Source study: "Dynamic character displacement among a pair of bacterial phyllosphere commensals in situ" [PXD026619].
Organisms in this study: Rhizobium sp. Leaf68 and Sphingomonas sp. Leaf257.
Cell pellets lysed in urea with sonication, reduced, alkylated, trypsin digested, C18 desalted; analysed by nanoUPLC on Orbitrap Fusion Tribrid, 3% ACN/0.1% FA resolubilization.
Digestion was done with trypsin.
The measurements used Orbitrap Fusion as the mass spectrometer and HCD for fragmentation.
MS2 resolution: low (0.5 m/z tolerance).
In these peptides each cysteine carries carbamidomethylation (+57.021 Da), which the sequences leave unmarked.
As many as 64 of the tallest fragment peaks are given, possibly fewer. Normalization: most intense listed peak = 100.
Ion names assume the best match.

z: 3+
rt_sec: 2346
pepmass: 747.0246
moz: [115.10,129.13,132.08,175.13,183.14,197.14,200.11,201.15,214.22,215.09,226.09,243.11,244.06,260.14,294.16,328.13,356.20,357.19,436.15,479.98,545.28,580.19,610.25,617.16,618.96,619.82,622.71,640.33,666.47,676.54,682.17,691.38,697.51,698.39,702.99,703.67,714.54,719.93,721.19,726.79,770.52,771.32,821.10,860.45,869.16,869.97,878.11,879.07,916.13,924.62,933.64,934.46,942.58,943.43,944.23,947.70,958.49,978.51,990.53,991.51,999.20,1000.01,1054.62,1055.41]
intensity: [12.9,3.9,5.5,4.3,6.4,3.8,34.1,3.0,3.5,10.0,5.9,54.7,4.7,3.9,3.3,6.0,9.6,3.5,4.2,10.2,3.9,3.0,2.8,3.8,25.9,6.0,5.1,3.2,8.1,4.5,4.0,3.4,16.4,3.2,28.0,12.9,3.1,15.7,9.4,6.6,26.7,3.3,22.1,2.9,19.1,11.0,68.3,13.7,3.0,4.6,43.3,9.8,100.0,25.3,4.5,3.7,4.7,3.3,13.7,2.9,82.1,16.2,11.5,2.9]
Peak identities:
- y1, 175.13
- y4, 545.28
- y7, 958.49
- y7 2+, 479.98
- y9 2+, 618.96
- y10 2+, 676.54
- y12 2+, 770.52
- y13 2+, 821.10
- y14 2+, 878.11
- y15 2+, 942.58
- y16 2+, 999.20
- y16 3+, 666.47
- b1, 115.10
- b2, 243.11
- b3, 356.20
- y14-H2O 2+, 869.16
- y15-H2O 2+, 933.64
- b2-NH3, 226.09
- a2, 215.09
First choice: (carb)-AQIENTTSDYDREKLQER
Conf.: 0.85
PTMs: carbamylation on the N-terminus
Formula: C91H147N29O37
Calculated mass: 2238.0513 Da
Mass error: +0.3 ppm
Intensity explained: 60%